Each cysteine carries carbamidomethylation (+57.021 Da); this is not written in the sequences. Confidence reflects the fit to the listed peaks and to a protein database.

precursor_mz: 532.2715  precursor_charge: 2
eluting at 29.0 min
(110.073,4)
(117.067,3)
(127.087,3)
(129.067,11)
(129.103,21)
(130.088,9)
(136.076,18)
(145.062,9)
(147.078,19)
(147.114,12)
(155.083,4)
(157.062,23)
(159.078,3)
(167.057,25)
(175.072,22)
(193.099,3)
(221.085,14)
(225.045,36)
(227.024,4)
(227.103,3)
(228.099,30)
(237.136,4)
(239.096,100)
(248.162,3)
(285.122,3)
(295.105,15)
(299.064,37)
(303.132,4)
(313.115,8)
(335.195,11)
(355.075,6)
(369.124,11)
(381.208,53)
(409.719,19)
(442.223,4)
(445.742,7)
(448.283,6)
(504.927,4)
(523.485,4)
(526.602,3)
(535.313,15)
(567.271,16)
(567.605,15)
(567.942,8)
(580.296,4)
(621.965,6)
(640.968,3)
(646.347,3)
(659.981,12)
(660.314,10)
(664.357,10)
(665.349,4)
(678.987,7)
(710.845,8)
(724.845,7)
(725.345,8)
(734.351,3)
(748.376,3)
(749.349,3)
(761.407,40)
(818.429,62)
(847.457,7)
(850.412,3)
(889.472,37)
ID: SSAGPESISTK (firm)
Modifications: none
Monoisotopic mass: 1062.5193 Da
Precursor error: +8.6 ppm
Share of listed intensity explained: 49%
Cleavages seen: 9 of 10
Protein match: Trem-like transcript 2 protein (TREML2, Q5T2D2)
Species: Homo sapiens
Precursor neutral mass: 1062.528 Da
Explained peaks: 818.429 (y_8) | 381.208 (y_7(2+)) | 761.407 (y_7) | 889.472 (y_9) | 228.099 (b_3-H2O) | 157.062 (b_2-H2O) | 175.072 (b_2) | 129.103 (y_1-H2O) | 147.078 (a_2) | 409.719 (y_8(2+)) | 535.313 (y_5) | 147.114 (y_1) | 335.195 (y_3) | 129.067 (int AG) | 664.357 (y_6) | 130.088 (y_1-NH3) | 448.283 (y_4) | 303.132 (b_4) | 155.083 (int GP) | 227.103 (int PE) | 127.087 (int GP-CO) | 159.078 (int SA) | 248.162 (y_2) | 646.347 (y_6-H2O) | 285.122 (b_4-H2O)

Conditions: The sample analysed here came from Homo sapiens. Which fragmentation method? HCD.